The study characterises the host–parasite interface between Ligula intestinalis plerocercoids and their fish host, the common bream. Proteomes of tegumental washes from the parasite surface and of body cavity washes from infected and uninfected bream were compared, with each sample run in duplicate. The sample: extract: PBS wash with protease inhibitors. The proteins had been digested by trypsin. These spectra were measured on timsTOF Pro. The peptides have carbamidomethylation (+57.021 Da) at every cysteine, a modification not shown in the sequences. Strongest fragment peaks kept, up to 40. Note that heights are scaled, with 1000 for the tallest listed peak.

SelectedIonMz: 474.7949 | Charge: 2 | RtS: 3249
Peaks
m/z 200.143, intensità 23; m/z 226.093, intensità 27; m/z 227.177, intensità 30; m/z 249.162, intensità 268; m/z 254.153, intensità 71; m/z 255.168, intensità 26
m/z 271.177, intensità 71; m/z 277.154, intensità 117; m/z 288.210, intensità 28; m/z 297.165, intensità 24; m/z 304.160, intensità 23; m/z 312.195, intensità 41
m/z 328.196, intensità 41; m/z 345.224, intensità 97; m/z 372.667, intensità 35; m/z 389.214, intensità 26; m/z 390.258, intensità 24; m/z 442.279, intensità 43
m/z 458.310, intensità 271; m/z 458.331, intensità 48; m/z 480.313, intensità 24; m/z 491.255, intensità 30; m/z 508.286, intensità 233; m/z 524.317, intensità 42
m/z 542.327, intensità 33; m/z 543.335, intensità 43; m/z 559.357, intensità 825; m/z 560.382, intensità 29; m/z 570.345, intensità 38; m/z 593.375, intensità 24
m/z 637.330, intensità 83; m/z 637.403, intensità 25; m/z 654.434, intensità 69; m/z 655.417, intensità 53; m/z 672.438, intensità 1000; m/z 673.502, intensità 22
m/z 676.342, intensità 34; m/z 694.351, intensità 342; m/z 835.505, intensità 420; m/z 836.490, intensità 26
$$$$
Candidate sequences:
1) LYLTGLLR (high)
Error: -5.4 ppm | Intensity explained: 67% | Bond coverage: 4 of 7 | Order taken from the database: G5-R8
Fragment assignments: 227.18 int(LL); 249.16 a2; 271.18 y2-NH3; 277.15 b2; 458.31 y4; 542.33 y5-NH3; 559.36 y5; 654.43 y6-H2O; 655.42 y6-NH3; 672.44 y6; 835.51 y7